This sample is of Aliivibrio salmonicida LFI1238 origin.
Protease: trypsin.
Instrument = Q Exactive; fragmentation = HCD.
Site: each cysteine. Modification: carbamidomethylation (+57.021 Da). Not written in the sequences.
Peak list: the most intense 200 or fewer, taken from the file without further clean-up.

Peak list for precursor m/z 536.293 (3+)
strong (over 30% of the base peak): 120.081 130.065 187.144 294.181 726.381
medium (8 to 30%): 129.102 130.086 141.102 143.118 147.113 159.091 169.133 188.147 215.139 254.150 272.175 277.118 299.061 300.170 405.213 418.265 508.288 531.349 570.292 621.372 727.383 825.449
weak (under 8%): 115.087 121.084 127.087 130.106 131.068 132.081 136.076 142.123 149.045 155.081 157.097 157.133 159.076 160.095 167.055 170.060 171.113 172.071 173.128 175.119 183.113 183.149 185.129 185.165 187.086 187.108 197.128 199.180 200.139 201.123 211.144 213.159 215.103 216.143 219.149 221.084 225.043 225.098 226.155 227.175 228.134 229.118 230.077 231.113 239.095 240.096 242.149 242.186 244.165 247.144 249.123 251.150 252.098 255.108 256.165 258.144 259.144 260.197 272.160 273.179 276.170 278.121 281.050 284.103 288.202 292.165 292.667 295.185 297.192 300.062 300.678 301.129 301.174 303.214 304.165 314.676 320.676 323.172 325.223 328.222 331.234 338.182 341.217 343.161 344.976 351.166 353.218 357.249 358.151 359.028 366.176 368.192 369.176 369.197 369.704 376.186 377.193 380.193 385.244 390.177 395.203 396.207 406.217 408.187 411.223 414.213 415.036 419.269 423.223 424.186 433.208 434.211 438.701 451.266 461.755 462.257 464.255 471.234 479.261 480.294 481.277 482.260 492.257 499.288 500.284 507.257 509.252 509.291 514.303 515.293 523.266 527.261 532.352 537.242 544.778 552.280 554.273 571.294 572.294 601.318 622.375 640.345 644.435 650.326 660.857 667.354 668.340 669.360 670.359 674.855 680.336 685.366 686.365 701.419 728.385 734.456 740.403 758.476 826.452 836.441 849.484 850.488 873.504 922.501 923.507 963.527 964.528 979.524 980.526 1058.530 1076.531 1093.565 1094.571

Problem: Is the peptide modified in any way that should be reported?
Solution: No, there is none to report.

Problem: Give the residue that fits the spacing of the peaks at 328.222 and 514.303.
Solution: The gap is 186.081, which matches tryptophan (W), residue mass 186.079.

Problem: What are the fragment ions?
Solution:
- F immonium, 120.081
- F immonium isotope, 121.084
- int(GP-28), 127.087
- y1-18, 129.102
- y1-17, 130.086
- y1-18 isotope, 130.106
- y1, 147.113
- int(GP), 155.081
- int(VG), 157.097
- W immonium, 159.091
- W immonium isotope, 160.095
- int(NG), 172.071
- a2, 187.144
- a2 isotope, 188.147
- b2-18, 197.128
- int(IL-28), 199.180
- b2, 215.139
- b2 isotope, 216.143
- int(VF-28), 219.149
- int(IL), 227.175
- int(VF), 247.144
- int(FE-28), 249.123
- int(GPV), 254.150
- int(VGV), 256.165
- int(LW-28), 272.175
- int(LW-28) isotope, 273.179
- y2-18, 276.170
- int(FE), 277.118
- int(FE) isotope, 278.121
- y2, 294.181
- y2 isotope, 295.185
- int(LW), 300.170
- int(WN), 301.129
- int(LW) isotope, 301.174
- int(GVF), 304.165
- b3, 328.222
- int(PVGV), 353.218
- int(WNG), 358.151
- int(NGPV), 368.192
- int(VFE), 376.186
- y3-18, 405.213
- y3-18 isotope, 406.217
- int(LWN), 414.213
- y3, 423.223
- int(FEF), 424.186
- int(GVFE), 433.208
- int(GVFE) isotope, 434.211
- y8(2+), 461.755
- y8(2+) isotope, 462.257
- int(LWNG), 471.234
- int(PVGVF), 500.284
- b4, 514.303
- y4-18, 552.280
- y4, 570.292
- y4 isotope, 571.294
- y4 2nd isotope, 572.294
- b6-18, 667.354
- b6-17, 668.340
- y5, 669.360
- y5 isotope, 670.359
- b6, 685.366
- b6 isotope, 686.365
- y6, 726.381
- y6 isotope, 727.383
- y6 2nd isotope, 728.385
- y7, 825.449
- y7 isotope, 826.452
- y8, 922.501
- y8 isotope, 923.507
- y9, 979.524
- y9 isotope, 980.526
- y10-17, 1076.531
- y10, 1093.565
- y10 isotope, 1094.571

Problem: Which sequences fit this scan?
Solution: TILWNGPVGVFEFK (confidence 99%)

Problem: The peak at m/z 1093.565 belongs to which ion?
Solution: m/z 1093.565: y10, the last 10 residues (NGPVGVFEFK), charge 1+.

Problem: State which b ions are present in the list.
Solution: b2, b3, b4 and b6.

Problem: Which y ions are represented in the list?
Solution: y1, y2, y3, y4, y5, y6, y7, y8, y9 and y10.

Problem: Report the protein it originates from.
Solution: Phosphoglycerate kinase (pgk, B6EMW2), residues 303 to 316.